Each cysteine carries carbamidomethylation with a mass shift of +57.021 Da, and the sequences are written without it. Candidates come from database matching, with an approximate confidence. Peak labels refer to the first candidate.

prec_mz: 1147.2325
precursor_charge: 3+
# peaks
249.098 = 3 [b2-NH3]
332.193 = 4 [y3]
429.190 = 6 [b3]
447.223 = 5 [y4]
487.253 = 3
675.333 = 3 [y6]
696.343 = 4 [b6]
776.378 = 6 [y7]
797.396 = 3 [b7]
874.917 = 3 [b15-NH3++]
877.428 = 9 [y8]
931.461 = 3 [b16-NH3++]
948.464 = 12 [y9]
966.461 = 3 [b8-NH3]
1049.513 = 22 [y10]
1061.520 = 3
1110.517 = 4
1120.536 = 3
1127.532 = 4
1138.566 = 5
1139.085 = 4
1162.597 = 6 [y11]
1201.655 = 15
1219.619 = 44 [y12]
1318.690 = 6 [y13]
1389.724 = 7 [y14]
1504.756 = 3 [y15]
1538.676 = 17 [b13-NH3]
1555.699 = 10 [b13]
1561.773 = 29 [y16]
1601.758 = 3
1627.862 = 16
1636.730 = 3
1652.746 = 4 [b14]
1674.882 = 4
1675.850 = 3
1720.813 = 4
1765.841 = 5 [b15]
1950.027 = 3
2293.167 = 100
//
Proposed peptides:
* QHYPGLTWQESNNPLIGDAVGLTATTEVDGQK, probability 0.99
Modifications: none; Formula: C150H231N41O52; Calculated monoisotopic mass: 3438.6692 Da; Precursor error: +1.9 ppm; Bonds covered: 19 of 31; Protein: Uncharacterized protein (SRIMR7_24330, A0ABY3ZA07); Location: 56-87; Taxon: Streptomyces rimosus; Observed mass: 3438.676 Da; Order taken from the database: Q1-Y3, P4-L6, W8-N13, E27-V28, G30-K32

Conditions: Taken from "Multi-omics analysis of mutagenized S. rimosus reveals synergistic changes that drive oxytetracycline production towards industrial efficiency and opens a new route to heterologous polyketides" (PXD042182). Sample from Streptomyces rimosus subsp. rimosus. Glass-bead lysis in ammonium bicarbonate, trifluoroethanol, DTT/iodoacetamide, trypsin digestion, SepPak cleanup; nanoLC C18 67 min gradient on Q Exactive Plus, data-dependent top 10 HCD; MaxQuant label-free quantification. Experimental condition: material: cells. The proteins underwent trypsin digestion. Fragments with a clear isotope pattern were recalculated as singly charged ions.